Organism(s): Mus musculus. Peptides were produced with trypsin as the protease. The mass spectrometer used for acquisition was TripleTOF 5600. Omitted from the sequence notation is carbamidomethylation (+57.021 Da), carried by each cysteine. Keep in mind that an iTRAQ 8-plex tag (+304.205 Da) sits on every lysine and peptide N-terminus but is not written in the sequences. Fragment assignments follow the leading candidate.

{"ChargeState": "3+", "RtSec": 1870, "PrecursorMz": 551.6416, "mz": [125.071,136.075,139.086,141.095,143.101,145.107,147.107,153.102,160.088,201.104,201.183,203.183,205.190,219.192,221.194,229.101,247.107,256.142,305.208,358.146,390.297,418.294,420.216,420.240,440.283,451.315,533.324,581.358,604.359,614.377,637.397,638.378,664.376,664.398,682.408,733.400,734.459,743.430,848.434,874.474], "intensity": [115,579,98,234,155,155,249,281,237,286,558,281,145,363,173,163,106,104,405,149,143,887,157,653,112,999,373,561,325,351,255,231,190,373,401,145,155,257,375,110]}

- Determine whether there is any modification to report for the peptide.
  Negative.

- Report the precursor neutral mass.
  Using (m/z − 1.00728) × 3, the mass is 1651.903 Da.

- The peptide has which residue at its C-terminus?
  Lysine, written K.

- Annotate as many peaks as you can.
  136.075 -> immonium Y | 390.297 -> a1 | 418.294 -> b1 | 451.315 -> y1 | 581.358 -> b2 | 614.377 -> y2 | 664.398 -> b3-H2O | 682.408 -> b3 | 743.430 -> y3 | 874.474 -> y4

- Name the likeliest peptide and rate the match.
  IYTPMEYK 0.99

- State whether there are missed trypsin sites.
  There are none.